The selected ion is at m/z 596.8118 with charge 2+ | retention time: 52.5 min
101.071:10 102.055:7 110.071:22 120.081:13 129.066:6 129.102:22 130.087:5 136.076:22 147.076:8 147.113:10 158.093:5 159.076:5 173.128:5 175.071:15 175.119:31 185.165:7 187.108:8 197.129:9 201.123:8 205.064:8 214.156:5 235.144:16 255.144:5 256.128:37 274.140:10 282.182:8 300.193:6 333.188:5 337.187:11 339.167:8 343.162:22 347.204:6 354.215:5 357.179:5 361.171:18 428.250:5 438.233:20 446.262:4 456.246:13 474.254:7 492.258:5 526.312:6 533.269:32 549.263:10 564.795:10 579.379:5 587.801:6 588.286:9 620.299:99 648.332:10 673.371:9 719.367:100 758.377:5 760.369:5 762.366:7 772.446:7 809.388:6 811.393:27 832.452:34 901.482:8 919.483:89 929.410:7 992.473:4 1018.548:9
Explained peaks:
175.119  y1
347.204  y3
533.269  y5
620.299  y6
719.367  y7
832.452  y8
919.483  y9
1018.548  y10
175.071  b2
274.140  b3
361.171  b4
474.254  b5
158.093  y1-NH3
901.482  y9-H2O
256.128  b3-H2O
343.162  b4-H2O
456.246  b5-H2O
147.076  a2
446.262  a5
587.801  p-H2O²⁺
173.128  internal SL-CO
187.108  internal SV
201.123  internal SL
282.182  internal VSL-H2O
300.193  internal VSL
102.055  imm E
Proposed sequence: SSVSLVSGETAR
Certainty: 0.99
Mods: none | Molecular formula: C48H85N15O20 | Monoisotopic mass: 1191.6095 Da | Explained intensity: 63% | Observed mass: 1191.609 Da | Order not shown by the fragments: G8-E9, T10-A11

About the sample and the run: Digestion protease: trypsin. These are HCD spectra acquired on Orbitrap Exploris 480.